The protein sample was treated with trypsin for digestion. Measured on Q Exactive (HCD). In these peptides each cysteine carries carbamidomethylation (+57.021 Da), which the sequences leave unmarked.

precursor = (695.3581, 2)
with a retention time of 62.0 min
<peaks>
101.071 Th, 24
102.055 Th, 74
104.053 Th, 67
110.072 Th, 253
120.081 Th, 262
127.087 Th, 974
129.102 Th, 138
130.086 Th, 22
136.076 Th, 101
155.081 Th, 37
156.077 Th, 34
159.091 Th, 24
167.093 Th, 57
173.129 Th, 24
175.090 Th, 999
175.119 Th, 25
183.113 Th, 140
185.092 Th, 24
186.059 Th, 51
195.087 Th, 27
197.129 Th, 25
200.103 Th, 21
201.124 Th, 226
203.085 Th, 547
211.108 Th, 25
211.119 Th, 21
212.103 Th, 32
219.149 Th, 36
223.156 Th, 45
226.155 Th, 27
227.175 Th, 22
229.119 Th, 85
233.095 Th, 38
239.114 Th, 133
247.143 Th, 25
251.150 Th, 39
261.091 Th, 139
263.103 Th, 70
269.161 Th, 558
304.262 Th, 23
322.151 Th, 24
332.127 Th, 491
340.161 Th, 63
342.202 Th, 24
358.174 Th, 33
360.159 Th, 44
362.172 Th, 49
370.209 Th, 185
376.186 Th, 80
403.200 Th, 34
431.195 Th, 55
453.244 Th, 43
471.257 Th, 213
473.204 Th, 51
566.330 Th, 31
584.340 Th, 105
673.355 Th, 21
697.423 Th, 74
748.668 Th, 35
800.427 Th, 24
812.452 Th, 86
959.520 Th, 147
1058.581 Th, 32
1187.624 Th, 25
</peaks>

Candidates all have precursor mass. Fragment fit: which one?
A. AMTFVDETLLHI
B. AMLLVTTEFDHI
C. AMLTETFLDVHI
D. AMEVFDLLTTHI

Best fit: D

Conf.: almost certain
Assignments:
Imm-E 102.055
Imm-M 104.053
Imm-H 110.072
Imm-F 120.081
a2 175.090
EV-CO internal 201.124
b2 203.085
EV-H2O internal 211.108
TH-CO internal 211.119
VF-CO internal 219.149
LL internal 227.175
EV internal 229.119
ME-CO internal 233.095
TH internal 239.114
VF internal 247.143
y2-H2O 251.150
ME internal 261.091
FD internal 263.103
y2 269.161
TTH-H2O internal 322.151
b3 332.127
TTH internal 340.161
DLL internal 342.202
EVF-H2O internal 358.174
MEV internal 360.159
VFD internal 362.172
y3 370.209
EVF internal 376.186
a4 403.200
b4 431.195
y4-H2O 453.244
y4 471.257
y5-H2O 566.330
y5 584.340
y6 697.423
y7 812.452
y8 959.520
y9 1058.581
y10 1187.624